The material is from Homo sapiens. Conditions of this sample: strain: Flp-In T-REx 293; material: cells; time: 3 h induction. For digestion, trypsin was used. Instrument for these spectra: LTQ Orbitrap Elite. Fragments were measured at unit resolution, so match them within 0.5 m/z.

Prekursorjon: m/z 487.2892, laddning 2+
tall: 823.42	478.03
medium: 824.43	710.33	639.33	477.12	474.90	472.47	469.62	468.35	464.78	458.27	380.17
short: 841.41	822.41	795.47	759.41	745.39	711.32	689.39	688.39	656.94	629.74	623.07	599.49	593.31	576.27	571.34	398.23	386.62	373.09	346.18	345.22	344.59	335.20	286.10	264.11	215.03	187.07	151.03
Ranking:
1. AFR[Label:13C(6)]EEAIK[Label:2H(4)]: 0.99
Mods: a heavy SILAC label on R3 and a SILAC label on K8 | Calculated monoisotopic mass: 972.5638 Da | Explained intensity: 48% | Bond coverage: 4 of 7 | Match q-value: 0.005 | From protein: X-ray repair cross-complementing protein 5 (XRCC5, P13010) | Species: Homo sapiens | Order taken from the database: A1-R3
Marked peaks:
- 151.03: y1
- 264.11: y2
- 335.20: y3
- 478.03: precursor-H2O(2+)
- 576.27: y5-NH3
- 593.31: y5
- 639.33: b5
- 710.33: b6
- 711.32: b6 13C
- 795.47: a7
- 823.42: b7
- 824.43: b7 13C